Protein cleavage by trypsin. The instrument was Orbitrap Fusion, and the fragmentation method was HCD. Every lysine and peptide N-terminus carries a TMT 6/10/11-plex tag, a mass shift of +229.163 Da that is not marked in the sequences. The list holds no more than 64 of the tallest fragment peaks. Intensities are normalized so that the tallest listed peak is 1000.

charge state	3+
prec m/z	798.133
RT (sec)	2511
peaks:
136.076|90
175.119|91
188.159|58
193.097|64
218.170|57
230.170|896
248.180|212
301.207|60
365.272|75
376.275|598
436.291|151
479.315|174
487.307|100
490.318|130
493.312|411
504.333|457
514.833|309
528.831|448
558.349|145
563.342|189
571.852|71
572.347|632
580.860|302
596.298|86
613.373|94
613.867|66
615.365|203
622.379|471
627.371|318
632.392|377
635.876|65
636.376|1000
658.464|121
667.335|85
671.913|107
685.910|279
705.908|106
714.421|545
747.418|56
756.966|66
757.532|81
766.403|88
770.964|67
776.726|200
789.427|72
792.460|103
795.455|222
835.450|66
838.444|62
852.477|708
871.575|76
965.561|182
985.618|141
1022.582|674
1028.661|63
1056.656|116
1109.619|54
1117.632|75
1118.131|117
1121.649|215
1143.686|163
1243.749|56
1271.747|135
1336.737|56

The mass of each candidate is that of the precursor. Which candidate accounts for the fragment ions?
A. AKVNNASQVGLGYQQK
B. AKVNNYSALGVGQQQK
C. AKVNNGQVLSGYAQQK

A fits best.

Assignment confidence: firm, 99%
Identified fragments: [(136.076, "immonium Y"), (230.170, "intact tag"), (301.207, "b1"), (376.275, "y1"), (436.291, "b4^2"), (487.307, "y2-NH3"), (493.312, "b5^2"), (504.333, "y2"), (528.831, "b6^2"), (563.342, "b7-H2O^2"), (572.347, "b7^2"), (615.365, "y3-NH3"), (627.371, "b8-H2O^2"), (632.392, "y3"), (636.376, "b8^2"), (658.464, "b2"), (685.910, "b9^2"), (705.908, "b10-NH3^2"), (714.421, "b10^2"), (757.532, "b3"), (770.964, "b11^2"), (792.460, "precursor-NH3^3"), (795.455, "y4"), (835.450, "y5-NH3"), (852.477, "y5"), (871.575, "b4"), (965.561, "y6"), (985.618, "b5"), (1022.582, "y7"), (1028.661, "a6"), (1056.656, "b6"), (1121.649, "y8"), (1143.686, "b7"), (1243.749, "a8"), (1271.747, "b8"), (1336.737, "y10")]